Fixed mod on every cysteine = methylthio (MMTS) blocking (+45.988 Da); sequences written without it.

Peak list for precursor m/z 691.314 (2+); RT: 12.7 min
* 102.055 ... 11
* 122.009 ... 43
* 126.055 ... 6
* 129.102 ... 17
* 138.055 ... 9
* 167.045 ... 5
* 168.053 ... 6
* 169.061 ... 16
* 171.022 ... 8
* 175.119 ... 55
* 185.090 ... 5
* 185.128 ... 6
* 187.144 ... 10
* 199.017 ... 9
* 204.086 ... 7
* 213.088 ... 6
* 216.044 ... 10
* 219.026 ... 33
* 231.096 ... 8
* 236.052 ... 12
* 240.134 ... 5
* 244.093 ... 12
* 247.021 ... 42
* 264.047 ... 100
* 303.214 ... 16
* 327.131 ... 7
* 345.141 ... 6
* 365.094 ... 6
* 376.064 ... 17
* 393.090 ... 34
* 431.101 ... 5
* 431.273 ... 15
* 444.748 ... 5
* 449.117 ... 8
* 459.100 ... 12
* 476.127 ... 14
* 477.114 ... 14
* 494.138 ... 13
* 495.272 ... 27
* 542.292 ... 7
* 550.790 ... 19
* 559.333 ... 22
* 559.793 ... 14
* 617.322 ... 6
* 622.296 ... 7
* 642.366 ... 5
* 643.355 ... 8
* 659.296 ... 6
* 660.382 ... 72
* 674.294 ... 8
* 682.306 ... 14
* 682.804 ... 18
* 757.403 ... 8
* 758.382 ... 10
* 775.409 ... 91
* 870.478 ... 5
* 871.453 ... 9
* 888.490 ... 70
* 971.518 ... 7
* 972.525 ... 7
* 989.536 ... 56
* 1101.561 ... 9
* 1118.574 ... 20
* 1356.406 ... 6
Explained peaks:
| m/z | ion |
|---|---|
| 175.12 | y(1) +R |
| 303.21 | y(2) +K |
| 431.27 | y(3) +Q |
| 559.33 | y(4) +Q |
| 660.38 | y(5) +T |
| 775.41 | y(6) +D |
| 888.49 | y(7) +L |
| 444.75 | y(7)++ |
| 989.54 | y(8) +T |
| 495.27 | y(8)++ |
| 1118.57 | y(9) +E |
| 559.79 | y(9)++ |
| 264.05 | b(2) +CN |
| 393.09 | b(3) +E |
| 494.14 | b(4) +T |
| 642.37 | y(5)-H2O |
| 643.36 | y(5)-NH3 |
| 757.40 | y(6)-H2O |
| 758.38 | y(6)-NH3 |
| 870.48 | y(7)-H2O |
| 1101.56 | y(9)-NH3 |
| 550.79 | y(9)-H2O++ |
| 247.02 | b(2)-NH3 |
| 376.06 | b(3)-NH3 |
| 476.13 | b(4)-H2O |
| 477.11 | b(4)-NH3 |
| 122.01 | a(1) |
| 236.05 | a(2) |
| 365.09 | a(3) |
| 682.31 | precursor-H2O++ |
| 682.80 | precursor-NH3++ |
| 213.09 | int ET-H2O |
| 231.10 | int ET |
| 244.09 | int NE |
| 327.13 | int NET-H2O |
| 345.14 | int NET |
| 102.06 | imm E |
Peptide call: CNETLDTQQKR (confident, 99%)
Modified residues: only the fixed ones
Calculated monoisotopic mass: 1380.6126 Da
Cleavages seen: 9 of 10
Order not fixed by the main ion series: C1-N2

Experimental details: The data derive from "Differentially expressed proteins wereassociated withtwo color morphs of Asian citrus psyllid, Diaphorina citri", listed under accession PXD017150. The sample is from Diaphorina citri. The protein sample was treated with trypsin for digestion. MS instrument: Q Exactive.